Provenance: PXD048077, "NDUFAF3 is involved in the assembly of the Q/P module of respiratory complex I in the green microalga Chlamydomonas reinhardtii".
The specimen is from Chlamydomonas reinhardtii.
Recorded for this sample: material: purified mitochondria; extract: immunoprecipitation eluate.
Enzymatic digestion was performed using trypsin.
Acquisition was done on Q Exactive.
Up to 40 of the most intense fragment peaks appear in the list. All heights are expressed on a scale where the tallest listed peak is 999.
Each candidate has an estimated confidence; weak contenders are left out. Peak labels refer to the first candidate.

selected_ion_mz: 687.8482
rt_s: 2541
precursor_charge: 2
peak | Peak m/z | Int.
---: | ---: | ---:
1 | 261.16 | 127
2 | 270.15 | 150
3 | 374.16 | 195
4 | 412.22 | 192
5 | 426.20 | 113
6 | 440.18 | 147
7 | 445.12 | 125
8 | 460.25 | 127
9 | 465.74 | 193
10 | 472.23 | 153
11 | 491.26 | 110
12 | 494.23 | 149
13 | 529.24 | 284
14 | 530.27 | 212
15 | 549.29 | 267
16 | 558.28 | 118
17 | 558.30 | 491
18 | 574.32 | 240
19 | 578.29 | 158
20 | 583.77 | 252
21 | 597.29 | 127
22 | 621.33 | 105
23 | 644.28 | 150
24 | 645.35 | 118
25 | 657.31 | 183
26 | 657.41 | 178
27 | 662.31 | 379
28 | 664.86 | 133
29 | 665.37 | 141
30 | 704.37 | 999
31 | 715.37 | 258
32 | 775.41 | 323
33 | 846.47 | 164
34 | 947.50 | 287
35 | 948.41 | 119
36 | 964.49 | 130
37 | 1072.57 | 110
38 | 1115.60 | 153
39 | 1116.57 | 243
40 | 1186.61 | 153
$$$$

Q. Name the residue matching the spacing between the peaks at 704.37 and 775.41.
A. Observed 71.04, residue mass 71.04, matched to alanine (A).

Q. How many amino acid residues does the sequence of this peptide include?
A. 14 residues.

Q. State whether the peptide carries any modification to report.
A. Yes (deamidation on N11).

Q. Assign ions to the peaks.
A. 460.25 [y4] | 704.37 [y6] | 775.41 [y7] | 947.50 [y9] | 558.30 [y11^2+] | 1186.61 [y12] | 529.24 [b6] | 549.29 [y11-18^2+] | 412.22 [PATAA internal] | 530.27 [PFN[+0.9840]GL internal]

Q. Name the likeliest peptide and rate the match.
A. GMAPATAAPFN[+0.9840]GLR
Estimated probability: 0.90

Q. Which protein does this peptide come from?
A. Uncharacterized protein (CHLRE_02g079800v5, A0A2K3E0I6), residues 130 to 143.

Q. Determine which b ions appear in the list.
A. b6.

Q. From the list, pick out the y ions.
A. y4, y6, y7, y9, y11 and y12.

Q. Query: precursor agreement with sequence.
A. Against the calculated m/z of 687.8454, the error is +4.1 ppm.